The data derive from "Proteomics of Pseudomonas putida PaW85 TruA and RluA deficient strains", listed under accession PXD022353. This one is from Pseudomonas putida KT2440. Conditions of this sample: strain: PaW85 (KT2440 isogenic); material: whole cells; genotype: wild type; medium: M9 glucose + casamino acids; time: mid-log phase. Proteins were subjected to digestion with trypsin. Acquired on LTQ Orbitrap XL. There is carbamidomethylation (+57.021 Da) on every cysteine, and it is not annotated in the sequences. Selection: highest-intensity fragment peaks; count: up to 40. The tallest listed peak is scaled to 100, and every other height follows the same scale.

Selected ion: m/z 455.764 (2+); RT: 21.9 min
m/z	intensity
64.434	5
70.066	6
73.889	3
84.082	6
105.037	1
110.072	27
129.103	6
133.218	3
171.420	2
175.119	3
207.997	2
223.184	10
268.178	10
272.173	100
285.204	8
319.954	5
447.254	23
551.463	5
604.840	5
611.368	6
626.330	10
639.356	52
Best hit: KRPAGEPR (prob. 90%)
Monoisotopic mass: 909.5144 Da
Intensity explained: 73%
Backbone bonds with an ion: 3 of 7
From protein: Lipid A biosynthesis lauroyl acyltransferase (PP_0063, Q88RR6)
Position in protein: 286-293
Precursor neutral mass: 909.513 Da
Stretches of unproven order: K1-R2, P3-E6
Assignments: {"70.066": "imm. P", "84.082": "imm. K-NH3", "175.119": "y1", "268.178": "b2-NH3", "272.173": "y2", "285.204": "b2", "447.254": "prec-NH3 2+", "626.330": "y6", "639.356": "b6"}